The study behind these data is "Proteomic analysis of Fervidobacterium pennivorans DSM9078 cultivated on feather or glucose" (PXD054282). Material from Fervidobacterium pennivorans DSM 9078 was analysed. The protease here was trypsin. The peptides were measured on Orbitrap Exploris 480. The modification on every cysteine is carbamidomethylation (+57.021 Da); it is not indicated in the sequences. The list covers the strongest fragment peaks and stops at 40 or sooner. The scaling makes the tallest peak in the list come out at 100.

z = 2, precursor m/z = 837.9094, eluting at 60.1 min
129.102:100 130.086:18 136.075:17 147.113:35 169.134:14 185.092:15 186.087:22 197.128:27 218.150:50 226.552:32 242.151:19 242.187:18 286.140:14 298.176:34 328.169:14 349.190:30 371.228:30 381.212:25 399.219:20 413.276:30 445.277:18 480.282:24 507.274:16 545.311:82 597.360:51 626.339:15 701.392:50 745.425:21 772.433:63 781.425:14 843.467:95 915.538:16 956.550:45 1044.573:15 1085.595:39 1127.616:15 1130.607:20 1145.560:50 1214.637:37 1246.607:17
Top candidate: ANSGMEEIAAGAQNIAK
Reliability: almost certain, 99%
PTMs: none | Bond coverage: 10 of 16 | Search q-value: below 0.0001 | Peptide ends: one end was not made by the enzyme
Peak assignments:
129.102 100 y(1)-H2O
130.086 18 y(1)-NH3
136.075 17 unknown
147.113 35 y(1)
169.134 14 unknown
185.092 15 unknown
186.087 22 b(2)
197.128 27 unknown
218.150 50 y(2)
226.552 32 unknown
242.151 19 unknown
242.187 18 unknown
286.140 14 unknown
298.176 34 unknown
328.169 14 unknown
349.190 30 unknown
371.228 30 unknown
381.212 25 unknown
399.219 20 unknown
413.276 30 unknown
445.277 18 y(4)
480.282 24 unknown
507.274 16 unknown
545.311 82 unknown
597.360 51 unknown
626.339 15 unknown
701.392 50 y(7)
745.425 21 unknown
772.433 63 y(8)
781.425 14 unknown
843.467 95 y(9)
915.538 16 unknown
956.550 45 y(10)
1044.573 15 unknown
1085.595 39 y(11)
1127.616 15 unknown
1130.607 20 unknown
1145.560 50 unknown
1214.637 37 y(12)
1246.607 17 unknown